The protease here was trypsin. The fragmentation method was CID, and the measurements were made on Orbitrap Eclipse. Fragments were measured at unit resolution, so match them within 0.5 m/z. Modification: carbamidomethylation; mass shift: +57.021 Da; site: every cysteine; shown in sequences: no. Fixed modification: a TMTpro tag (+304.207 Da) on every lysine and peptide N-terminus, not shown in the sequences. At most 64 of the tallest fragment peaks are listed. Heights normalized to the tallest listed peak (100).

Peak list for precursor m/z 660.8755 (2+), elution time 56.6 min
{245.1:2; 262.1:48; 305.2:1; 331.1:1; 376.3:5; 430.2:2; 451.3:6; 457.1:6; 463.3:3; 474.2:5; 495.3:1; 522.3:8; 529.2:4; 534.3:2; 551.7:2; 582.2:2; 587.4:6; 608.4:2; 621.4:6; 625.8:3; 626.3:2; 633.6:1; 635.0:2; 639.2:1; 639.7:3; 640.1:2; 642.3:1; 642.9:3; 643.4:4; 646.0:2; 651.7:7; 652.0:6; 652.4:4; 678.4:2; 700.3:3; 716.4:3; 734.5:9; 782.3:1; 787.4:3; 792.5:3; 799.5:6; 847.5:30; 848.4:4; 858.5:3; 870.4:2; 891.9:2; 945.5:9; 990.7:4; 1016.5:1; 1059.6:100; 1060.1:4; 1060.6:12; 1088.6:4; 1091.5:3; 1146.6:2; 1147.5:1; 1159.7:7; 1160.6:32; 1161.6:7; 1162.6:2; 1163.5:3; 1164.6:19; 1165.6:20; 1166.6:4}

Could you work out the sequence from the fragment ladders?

Precursor m/z 660.8755 at 2+ works out to 1319.736 Da neutral mass.

Beginning at water plus a proton (19.018), read the y ions from the C-terminus:
y2 262.1: +243.1 = a gap that could be D + Q, or E + N, or G + W, or R + S
y4 474.2: +212.1 = a gap that could be D + P, or L/I + V
y5 587.4: +113.2 = L/I
y6 700.3: +112.9 = L/I
y7 787.4: +87.1 = S
y8 858.5: +71.1 = A
y9 945.5: +87.0 = S
From the last y ion up to MH+: 375.2 = A with the terminal +304.21

The b ions, taken from the N-terminus, build up from a proton (1.007):
b1 376.3: +375.3 = A with the terminal +304.21
b2 463.3: +87.0 = S
b3 534.3: +71.0 = A
b4 621.4: +87.1 = S
b5 734.5: +113.1 = L/I
b6 847.5: +113.0 = L/I
b8 1059.6: +212.1 = a gap that could be D + P, or L/I + V
b9 1146.6: +87.0 = S
Subtract the last b ion from the whole peptide (MH+, less water): 156.1 = R

Result: ASASLL[212.1 Da]SR, incomplete where a mass is shown. I and L are not distinguished.

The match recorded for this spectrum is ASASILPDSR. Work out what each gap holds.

PD accounts for the 212.1 gap (calc. 212.080).
Calculated mass 1319.737 Da; observed 1319.736 Da.

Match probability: 99%
Assigned peaks: 262.1: y2 +SR, 474.2: y4 +PD, 587.4: y5 +L, 700.3: y6 +I, 787.4: y7 +S, 858.5: y8 +A, 945.5: y9 +S, 376.3: b1 +A, 463.3: b2 +S, 534.3: b3 +A, 621.4: b4 +S, 734.5: b5 +I, 847.5: b6 +L, 1059.6: b8 +PD, 1146.6: b9 +S, 457.1: y4-NH3, 716.4: b5-H2O, 652.0: precursor-H2O^2, 848.4: b6 M+1, 1147.5: b9 M+1